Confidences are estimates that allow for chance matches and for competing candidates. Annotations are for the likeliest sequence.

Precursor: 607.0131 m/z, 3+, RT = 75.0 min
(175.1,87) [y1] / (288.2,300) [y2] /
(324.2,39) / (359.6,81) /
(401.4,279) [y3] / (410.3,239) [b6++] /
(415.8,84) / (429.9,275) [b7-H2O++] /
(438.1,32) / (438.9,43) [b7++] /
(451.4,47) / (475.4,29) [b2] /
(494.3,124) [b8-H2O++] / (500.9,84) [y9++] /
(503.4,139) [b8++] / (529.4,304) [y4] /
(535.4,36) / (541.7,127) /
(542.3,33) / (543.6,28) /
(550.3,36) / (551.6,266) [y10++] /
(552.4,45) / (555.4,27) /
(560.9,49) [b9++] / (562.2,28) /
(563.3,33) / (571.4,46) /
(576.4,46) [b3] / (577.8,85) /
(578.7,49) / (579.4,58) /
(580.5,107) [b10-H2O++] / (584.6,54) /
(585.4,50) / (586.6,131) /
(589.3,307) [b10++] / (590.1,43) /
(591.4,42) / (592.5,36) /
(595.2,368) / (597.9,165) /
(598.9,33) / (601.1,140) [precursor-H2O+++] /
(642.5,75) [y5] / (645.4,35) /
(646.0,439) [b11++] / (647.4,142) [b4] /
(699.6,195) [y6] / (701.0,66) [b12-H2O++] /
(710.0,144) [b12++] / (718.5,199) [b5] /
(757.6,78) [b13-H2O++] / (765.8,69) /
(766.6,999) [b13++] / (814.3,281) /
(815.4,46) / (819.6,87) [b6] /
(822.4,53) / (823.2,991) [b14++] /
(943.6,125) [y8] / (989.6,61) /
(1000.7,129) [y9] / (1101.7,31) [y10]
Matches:
1. (tmtpro)-VATAATGEDGLQLLR (0.99)
Mods: a TMTpro tag on the N-terminus; Formula: C72[13C]7H136N20[15N]2O26; Precursor error: +0.2 ppm; Share of listed intensity explained: 73%; Backbone bonds with an ion: 13 of 14; Species: Streptomyces venezuelae; Precursor neutral mass: 1818.017 Da; Order taken from the database: V1-A2

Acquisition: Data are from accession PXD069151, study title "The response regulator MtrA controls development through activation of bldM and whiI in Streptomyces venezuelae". The sample comes from Streptomyces venezuelae. Mycelium from 5-day agar colonies lysed (SDS, French press, boiling), methanol/chloroform precipitated, trypsin digested, TMT16plex (12 channels) labelled, pooled, high-pH reversed-phase fractionated, analysed on Orbitrap Eclipse with RTS. The sample: strain: NRRL B-65442; material: mycelium from agar colonies; time: 5 days; mixed channels: wild type and mtrA deletion, each on MYM agar and R2YE agar; genome: NZ_CP018074.1. The digest was prepared with trypsin. Recorded with CID fragmentation (instrument: Orbitrap Eclipse). Low-resolution MS/MS; allow 0.5 m/z on fragment masses.